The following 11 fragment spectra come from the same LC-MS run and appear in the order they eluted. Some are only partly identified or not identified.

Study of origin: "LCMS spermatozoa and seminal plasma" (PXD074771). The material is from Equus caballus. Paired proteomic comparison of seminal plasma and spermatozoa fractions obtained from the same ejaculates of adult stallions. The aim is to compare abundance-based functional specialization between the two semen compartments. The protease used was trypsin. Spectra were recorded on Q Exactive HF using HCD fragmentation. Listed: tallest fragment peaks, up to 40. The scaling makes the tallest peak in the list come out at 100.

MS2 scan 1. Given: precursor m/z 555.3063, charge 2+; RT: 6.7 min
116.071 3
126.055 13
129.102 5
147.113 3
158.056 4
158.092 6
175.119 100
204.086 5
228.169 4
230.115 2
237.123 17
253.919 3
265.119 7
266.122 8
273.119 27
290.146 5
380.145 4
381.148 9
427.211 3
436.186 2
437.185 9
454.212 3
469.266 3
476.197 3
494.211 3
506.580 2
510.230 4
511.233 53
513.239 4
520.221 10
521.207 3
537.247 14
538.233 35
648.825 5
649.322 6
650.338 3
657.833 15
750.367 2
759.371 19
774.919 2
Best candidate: ATHQVIQANK
Certainty: weak
Fragment annotation: 147.113 y1, 469.266 y8 2+, 129.102 y1-H2O

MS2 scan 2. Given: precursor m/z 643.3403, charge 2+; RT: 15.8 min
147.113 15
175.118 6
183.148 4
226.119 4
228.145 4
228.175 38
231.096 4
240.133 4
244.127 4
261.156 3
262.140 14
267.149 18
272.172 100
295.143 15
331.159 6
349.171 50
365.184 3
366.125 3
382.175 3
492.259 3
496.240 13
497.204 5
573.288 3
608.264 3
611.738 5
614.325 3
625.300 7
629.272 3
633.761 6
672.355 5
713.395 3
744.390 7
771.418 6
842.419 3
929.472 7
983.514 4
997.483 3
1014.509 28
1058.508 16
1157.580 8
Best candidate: KVESEVVQDPR
Certainty: very strong
Protein match: Polymeric immunoglobulin receptor (PIGR, A0A9L0T780) | Position in protein: 692-702
Fragment annotation: 175.118 y1, 272.172 y2, 614.325 y5, 713.395 y6, 929.472 y8, 1058.508 y9, 1157.580 y10, 573.288 b5, 672.355 b6, 771.418 b7, 1014.509 b9, 997.483 b9-NH3

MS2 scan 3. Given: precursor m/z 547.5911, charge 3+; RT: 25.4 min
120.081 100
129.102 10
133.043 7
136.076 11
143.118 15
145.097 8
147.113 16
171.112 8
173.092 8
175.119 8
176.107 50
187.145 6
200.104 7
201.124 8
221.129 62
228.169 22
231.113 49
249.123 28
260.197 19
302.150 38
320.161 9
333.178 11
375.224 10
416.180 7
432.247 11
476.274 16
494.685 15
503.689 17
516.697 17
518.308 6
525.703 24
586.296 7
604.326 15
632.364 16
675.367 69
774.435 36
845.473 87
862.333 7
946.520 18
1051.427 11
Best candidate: KGNEEC[Carbamidomethyl]SGFSLVADK
Certainty: strong
Protein match: Lipocalin/cytosolic fatty-acid binding domain-containing protein (LOC100053653, A0A5F5PJ61) | Position in protein: 78-92
Fragment annotation: 147.113 y1, 333.178 y3, 432.247 y4, 632.364 y6, 862.333 b8, 129.102 y1-H2O, 120.081 F immonium, 133.043 C(cam) immonium
Probable co-eluting peptide: FTAVAQTDLK (2+), giving 249.123 b2, 260.197 y2, 320.161 b3, 375.224 y3, 476.274 y4, 675.367 y6, 774.435 y7, 845.473 y8, 946.520 y9

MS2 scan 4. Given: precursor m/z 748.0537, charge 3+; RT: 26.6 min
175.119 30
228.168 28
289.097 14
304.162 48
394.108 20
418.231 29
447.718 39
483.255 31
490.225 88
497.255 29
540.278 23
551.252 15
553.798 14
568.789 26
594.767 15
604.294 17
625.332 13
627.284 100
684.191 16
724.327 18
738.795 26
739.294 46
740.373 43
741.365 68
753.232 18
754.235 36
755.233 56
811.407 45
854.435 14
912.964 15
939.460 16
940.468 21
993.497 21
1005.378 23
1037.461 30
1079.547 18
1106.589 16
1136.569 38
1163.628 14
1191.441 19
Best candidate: KAEEEHLGVLGPQLHADVGDK
Certainty: strong
Protein match: Ceruloplasmin (CP, F6PQ46) | Position in protein: 799-819
Fragment annotation: 418.231 y4, 604.294 y6, 854.435 y8, 1079.547 y10, 540.278 y10 2+, 1136.569 y11, 568.789 y11 2+, 625.332 y12 2+, 724.327 b6, 447.718 b8 2+, 993.497 b9, 497.255 b9 2+, 1106.589 b10, 553.798 b10 2+, 912.964 b17 2+

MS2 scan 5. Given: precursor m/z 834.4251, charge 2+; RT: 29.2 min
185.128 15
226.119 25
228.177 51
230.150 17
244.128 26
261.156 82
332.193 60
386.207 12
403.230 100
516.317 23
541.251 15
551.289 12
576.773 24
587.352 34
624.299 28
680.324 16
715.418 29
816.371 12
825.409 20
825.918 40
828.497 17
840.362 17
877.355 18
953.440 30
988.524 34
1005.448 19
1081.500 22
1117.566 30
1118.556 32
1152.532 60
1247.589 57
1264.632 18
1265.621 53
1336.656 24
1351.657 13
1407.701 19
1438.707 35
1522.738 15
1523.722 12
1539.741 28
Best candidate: KTSSFEC[Carbamidomethyl]IQAIAANK
Certainty: very strong
Protein match: Lactotransferrin (LTF, O77811) | Position in protein: 45-59
Fragment annotation: 261.156 y2, 332.193 y3, 403.230 y4, 516.317 y5, 587.352 y6, 715.418 y7, 828.497 y8, 988.524 y9, 1117.566 y10, 1264.632 y11, 1351.657 y12, 1438.707 y13, 1539.741 y14, 230.150 b2, 551.289 b5, 680.324 b6, 840.362 b7, 953.440 b8, 1081.500 b9, 541.251 b9 2+, 1152.532 b10, 576.773 b10 2+, 1265.621 b11, 1336.656 b12, 1407.701 b13, 244.128 y2-NH3, 1522.738 y14-NH3, 386.207 b4-H2O, 624.299 b11-H2O 2+, 825.409 precursor-H2O 2+, 825.918 precursor-NH3 2+, 185.128 AI internal

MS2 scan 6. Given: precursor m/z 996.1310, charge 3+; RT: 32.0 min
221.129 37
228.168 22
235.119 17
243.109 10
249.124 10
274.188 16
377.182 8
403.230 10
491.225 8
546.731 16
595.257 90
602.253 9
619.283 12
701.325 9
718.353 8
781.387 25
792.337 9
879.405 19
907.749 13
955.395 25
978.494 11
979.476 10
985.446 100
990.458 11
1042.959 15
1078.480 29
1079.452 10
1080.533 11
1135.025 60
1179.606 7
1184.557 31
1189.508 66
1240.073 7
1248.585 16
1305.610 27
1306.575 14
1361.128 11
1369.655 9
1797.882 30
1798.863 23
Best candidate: TFQNQVLADPDRPLSDPHYC[Carbamidomethyl]NDEVR
Certainty: very strong
Fragment annotation: 274.188 y2, 403.230 y3, 792.337 y6, 955.395 y7, 546.731 y8 2+, 1189.508 y9, 595.257 y9 2+, 879.405 y14 2+, 985.446 y16 2+, 1042.959 y17 2+, 1078.480 y18 2+, 1135.025 y19 2+, 1184.557 y20 2+, 1248.585 y21 2+, 1305.610 y22 2+, 249.124 b2, 377.182 b3, 491.225 b4, 619.283 b5, 718.353 b6, 1797.882 b16, 1240.073 y21-NH3 2+, 1361.128 y23-NH3 2+, 602.253 b5-NH3, 701.325 b6-NH3, 221.129 a2, 990.458 precursor-NH3 3+, 235.119 PH internal, 243.109 QN internal

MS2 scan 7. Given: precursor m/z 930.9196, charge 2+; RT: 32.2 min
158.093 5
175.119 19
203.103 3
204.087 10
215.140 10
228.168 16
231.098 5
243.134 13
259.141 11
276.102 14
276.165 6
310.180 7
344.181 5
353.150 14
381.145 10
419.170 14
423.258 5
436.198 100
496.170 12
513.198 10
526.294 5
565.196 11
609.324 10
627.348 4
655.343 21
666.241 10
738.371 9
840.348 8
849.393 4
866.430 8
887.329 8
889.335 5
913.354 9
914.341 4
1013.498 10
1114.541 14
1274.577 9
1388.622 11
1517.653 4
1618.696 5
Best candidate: LETENC[Carbamidomethyl]TFQEGELYK
Certainty: very strong
Protein match: Cystatin-11 (CST11, F6W8F4) | Position in protein: 97-111
Fragment annotation: 310.180 y2, 423.258 y3, 609.324 y5, 738.371 y6, 866.430 y7, 1013.498 y8, 1114.541 y9, 1274.577 y10, 1388.622 y11, 1517.653 y12, 1618.696 y13, 243.134 b2, 344.181 b3, 849.393 y7-NH3, 215.140 a2

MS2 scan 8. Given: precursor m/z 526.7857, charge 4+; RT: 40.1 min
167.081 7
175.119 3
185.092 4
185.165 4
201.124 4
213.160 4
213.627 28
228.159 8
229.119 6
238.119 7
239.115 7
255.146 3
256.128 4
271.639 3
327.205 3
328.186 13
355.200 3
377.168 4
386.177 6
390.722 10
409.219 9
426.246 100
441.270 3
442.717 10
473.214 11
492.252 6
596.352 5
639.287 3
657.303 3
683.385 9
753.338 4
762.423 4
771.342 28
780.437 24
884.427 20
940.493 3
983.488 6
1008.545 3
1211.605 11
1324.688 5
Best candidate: THFSPSNIVLDLPSAVPGPR
Certainty: very strong
Protein match: Sulfhydryl oxidase (QSOX1, A0A9L0S1K0) | Position in protein: 541-560
Fragment annotation: 175.119 y1, 426.246 y4, 213.627 y4 2+, 596.352 y6, 683.385 y7, 780.437 y8, 390.722 y8 2+, 1008.545 y10, 239.115 b2, 473.214 b4, 657.303 b6, 771.342 b7, 884.427 b8, 442.717 b8 2+, 983.488 b9, 492.252 b9 2+, 1211.605 b11, 1324.688 b12, 255.146 y2-NH3, 409.219 y4-NH3, 762.423 y8-H2O, 639.287 b6-H2O, 753.338 b7-H2O, 377.168 b7-H2O 2+, 167.081 SP-H2O internal, 185.092 SP internal, 185.165 IV-CO internal, 201.124 LD-CO internal, 213.160 IV internal, 229.119 LD internal, 238.119 PSA-H2O internal, 256.128 PSA internal, 327.205 NIV internal, 328.186 VLD internal, 355.200 PSAV internal, 441.270 IVLD internal

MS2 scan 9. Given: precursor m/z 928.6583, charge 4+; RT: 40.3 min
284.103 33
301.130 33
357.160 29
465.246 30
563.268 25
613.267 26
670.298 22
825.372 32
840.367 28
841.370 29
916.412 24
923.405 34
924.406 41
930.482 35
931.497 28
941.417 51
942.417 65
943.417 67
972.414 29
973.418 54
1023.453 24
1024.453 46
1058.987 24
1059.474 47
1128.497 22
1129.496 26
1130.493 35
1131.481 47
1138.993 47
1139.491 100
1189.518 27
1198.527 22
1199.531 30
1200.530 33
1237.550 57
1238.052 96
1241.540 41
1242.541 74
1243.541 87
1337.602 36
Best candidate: DVLHC[Carbamidomethyl]TNTWNPVC[Carbamidomethyl]ATDDITYHNIC[Carbamidomethyl]TFC[Carbamidomethyl]QQK
Certainty: weak
Fragment annotation: 1198.527 y9, 924.406 y22 3+, 1199.531 y29 3+, 465.246 b4, 840.367 b7, 941.417 b8, 1241.540 b10, 923.405 b8-H2O, 841.370 b7 isotope

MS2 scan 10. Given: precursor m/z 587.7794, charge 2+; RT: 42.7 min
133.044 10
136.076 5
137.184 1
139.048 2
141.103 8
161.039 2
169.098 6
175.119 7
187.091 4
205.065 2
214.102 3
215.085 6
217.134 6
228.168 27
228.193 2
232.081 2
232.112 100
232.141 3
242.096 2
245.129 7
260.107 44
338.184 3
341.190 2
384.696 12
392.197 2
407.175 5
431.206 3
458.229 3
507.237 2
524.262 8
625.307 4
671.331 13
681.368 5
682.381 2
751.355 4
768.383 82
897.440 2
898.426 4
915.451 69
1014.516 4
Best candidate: C[Carbamidomethyl]VFPFWYR
Certainty: very strong
Protein match: Binder of sperm protein homolog 1 (BSPH1, F7BI87) | Position in protein: 83-90
Fragment annotation: 175.119 y1, 338.184 y2, 524.262 y3, 671.331 y4, 768.383 y5, 384.696 y5 2+, 915.451 y6, 458.229 y6 2+, 1014.516 y7, 260.107 b2, 407.175 b3, 507.237 y3-NH3, 751.355 y5-NH3, 898.426 y6-NH3, 242.096 b2-H2O, 133.044 a1, 232.112 a2, 217.134 FP-CO internal, 245.129 FP internal, 392.197 FPF internal, 431.206 PFW internal, 136.076 Y immonium

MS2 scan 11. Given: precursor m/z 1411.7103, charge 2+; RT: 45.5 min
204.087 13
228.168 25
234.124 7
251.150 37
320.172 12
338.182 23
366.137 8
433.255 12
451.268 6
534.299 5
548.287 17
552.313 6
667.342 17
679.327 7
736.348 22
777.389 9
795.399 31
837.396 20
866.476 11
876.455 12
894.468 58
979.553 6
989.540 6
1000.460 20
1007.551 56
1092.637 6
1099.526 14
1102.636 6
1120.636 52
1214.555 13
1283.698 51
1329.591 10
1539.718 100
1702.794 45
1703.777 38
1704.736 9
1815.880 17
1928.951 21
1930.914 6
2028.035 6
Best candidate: LHSITDQVLLYPIDDVYTGMC[Carbamidomethyl]LQK
Certainty: very strong
Fragment annotation: 548.287 y4, 679.327 y5, 736.348 y6, 837.396 y7, 1000.460 y8, 1099.526 y9, 1214.555 y10, 1329.591 y11, 1539.718 y13, 1702.794 y14, 1815.880 y15, 1928.951 y16, 2028.035 y17, 251.150 b2, 338.182 b3, 451.268 b4, 552.313 b5, 667.342 b6, 795.399 b7, 894.468 b8, 1007.551 b9, 1120.636 b10, 1283.698 b11, 320.172 b3-H2O, 433.255 b4-H2O, 534.299 b5-H2O, 777.389 b7-H2O, 876.455 b8-H2O, 989.540 b9-H2O, 866.476 a8, 979.553 a9, 1092.637 a10